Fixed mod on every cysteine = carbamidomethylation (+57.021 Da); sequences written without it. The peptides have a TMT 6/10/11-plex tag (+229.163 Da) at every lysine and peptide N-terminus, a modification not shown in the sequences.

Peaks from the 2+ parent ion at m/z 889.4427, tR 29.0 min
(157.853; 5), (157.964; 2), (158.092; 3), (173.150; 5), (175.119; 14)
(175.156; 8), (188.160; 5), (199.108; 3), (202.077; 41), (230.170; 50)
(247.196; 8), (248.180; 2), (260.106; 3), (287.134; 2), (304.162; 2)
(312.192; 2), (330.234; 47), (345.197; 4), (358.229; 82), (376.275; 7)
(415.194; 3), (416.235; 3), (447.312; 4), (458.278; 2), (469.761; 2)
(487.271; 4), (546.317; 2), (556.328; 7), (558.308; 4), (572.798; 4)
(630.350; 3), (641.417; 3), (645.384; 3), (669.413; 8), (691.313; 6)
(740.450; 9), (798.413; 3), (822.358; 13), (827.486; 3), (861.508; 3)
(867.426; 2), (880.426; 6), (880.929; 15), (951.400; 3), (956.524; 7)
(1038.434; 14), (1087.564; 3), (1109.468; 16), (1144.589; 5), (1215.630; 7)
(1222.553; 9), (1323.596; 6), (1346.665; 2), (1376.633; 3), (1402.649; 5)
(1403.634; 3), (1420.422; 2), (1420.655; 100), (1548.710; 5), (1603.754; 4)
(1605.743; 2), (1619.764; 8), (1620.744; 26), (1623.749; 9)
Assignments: 175.119 y1, 304.162 y2, 691.313 y6, 822.358 y7, 951.400 y8, 1038.434 y9, 1109.468 y10, 1222.553 y11, 1323.596 y12, 1420.655 y13, 358.229 b1, 556.328 b3, 669.413 b4, 740.450 b5, 827.486 b6, 956.524 b7, 1087.564 b8, 1144.589 b9, 1215.630 b10, 1346.665 b11, 1603.754 b13, 158.092 y1-NH3, 287.134 y2-NH3, 415.194 y3-NH3, 1402.649 y13-H2O, 1403.634 y13-NH3, 330.234 a1, 641.417 a4, 880.929 precursor-NH3++, 199.108 int. PT, 260.106 int. MQ, 312.192 int. PTL, 230.170 cleaved tag
Candidate peptides:
1. QPTLASEMGAMQER, 99%
PTMs: only the fixed ones | Chemical formula: C70[13C]4H125N20[15N]O25S2 | Mass error: +0.4 ppm | Bond coverage: 13 of 13 | Cleavage: one end was not made by the enzyme | Stretches of unproven order: none

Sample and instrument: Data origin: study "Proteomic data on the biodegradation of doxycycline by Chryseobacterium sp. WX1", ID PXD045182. The specimen is from Chryseobacterium sp. P567. Digestion was done with trypsin. Spectra were acquired by HCD fragmentation; the instrument was Orbitrap Exploris 480.